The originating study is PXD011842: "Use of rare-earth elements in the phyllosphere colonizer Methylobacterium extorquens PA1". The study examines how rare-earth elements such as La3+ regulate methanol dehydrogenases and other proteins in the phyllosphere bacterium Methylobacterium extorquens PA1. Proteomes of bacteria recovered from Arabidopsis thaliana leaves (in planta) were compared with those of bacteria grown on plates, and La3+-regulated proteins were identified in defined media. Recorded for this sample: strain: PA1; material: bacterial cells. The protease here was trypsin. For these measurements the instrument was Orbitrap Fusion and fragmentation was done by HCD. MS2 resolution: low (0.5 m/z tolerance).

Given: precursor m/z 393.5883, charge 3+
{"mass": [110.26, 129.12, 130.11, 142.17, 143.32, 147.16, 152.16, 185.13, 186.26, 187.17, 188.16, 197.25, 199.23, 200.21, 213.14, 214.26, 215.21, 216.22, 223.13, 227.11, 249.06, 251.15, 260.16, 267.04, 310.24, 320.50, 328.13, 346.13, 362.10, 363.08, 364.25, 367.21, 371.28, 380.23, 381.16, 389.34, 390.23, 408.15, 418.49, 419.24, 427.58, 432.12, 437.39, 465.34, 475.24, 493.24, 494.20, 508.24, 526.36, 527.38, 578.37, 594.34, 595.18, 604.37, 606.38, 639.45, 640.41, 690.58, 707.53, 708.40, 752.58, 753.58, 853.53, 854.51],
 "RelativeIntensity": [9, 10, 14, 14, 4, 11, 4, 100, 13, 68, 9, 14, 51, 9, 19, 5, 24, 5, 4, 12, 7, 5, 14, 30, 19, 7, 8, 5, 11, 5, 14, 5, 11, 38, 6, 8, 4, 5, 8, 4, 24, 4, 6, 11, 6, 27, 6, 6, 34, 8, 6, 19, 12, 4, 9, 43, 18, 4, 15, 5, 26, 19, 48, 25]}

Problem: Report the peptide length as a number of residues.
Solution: It has 10 residues.

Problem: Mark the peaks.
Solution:
  110.26 imm(H)
  129.12 y1-18
  130.11 y1-17
  147.16 y1
  185.13 a2
  213.14 b2
  260.16 y2
  320.50 y5^2+
  371.28 y3-18
  389.34 y3
  418.49 y7-18^2+
  427.58 y7^2+ or b4
  526.36 y4
  527.38 y4 iso1
  639.45 y5
  640.41 y5 iso1
  752.58 y6
  853.53 y7
  854.51 y7 iso1

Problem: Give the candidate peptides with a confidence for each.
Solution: VLITLLHELK, 99%